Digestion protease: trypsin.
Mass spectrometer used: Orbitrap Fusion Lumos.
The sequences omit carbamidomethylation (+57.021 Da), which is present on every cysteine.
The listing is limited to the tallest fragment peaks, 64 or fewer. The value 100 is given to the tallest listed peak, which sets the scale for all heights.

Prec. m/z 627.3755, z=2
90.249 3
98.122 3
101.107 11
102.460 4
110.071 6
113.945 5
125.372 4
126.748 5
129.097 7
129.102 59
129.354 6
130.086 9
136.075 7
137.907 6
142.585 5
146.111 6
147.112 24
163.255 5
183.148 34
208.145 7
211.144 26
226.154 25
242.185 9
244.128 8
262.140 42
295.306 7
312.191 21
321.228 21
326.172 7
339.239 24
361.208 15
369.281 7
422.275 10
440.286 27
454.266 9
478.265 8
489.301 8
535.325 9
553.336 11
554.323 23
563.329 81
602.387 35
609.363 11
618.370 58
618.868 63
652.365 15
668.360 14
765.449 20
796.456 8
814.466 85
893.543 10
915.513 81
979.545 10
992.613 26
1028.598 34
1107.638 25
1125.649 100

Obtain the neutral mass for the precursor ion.
1252.736 Da. Working: subtract the proton mass 1.00728 from the m/z, then multiply by 2.

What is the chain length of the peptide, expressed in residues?
Its length is 11 residues.

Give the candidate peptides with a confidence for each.
KPITPDLKVDK
Estimated confidence: 99%
Not ruled out: n/a

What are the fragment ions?
a1 101.107 | y1-H2O 129.102 | y1-NH3 130.086 | y1 147.112 | int PI-CO 183.148 | b2-H2O 208.145 | int PI 211.144 | b2 226.154 | int LK 242.185 | y2-H2O 244.128 | y2 262.140 | int PIT 312.191 | b3-H2O 321.228 | int PDL 326.172 | b3 339.239 | y3 361.208 | b4-H2O 422.275 | b4 440.286 | int PDLK 454.266 | y4 489.301 | int PDLKV 553.336 | b10++ 554.323 | y10++ 563.329 | y5 602.387 | parent-H2O++ 618.370 | parent-NH3++ 618.868 | b6 652.365 | int PDLKVD 668.360 | b7 765.449 | y7-H2O 796.456 | y7 814.466 | b8 893.543 | y8 915.513 | b9 992.613 | y9 1028.598 | b10 1107.638 | y10 1125.649